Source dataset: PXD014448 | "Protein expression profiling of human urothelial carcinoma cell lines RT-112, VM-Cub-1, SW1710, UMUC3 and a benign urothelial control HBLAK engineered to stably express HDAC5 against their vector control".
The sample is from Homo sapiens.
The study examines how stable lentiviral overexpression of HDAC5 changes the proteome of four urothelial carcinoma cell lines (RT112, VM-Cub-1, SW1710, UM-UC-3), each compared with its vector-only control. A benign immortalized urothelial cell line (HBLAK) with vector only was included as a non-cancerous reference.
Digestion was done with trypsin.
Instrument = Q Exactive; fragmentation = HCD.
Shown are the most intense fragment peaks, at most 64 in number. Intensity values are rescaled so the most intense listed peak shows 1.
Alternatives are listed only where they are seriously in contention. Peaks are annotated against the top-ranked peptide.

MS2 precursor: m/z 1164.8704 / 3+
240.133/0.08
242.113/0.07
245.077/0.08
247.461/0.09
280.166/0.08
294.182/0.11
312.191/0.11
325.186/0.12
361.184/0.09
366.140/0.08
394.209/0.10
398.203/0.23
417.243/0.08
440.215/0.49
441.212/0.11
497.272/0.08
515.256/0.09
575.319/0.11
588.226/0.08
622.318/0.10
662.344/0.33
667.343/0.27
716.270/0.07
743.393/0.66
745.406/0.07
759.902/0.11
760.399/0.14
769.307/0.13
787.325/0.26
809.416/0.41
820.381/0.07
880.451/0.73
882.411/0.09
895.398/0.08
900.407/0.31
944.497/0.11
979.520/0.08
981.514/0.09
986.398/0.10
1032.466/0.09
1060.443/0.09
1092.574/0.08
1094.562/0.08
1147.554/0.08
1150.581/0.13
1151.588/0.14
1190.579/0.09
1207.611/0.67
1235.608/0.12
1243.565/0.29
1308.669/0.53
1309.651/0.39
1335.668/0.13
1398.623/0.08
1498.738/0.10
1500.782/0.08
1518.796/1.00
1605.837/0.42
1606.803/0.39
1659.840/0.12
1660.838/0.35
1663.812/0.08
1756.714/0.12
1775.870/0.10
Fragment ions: none
Best candidate: no confident match
Neutral mass: 3491.589 Da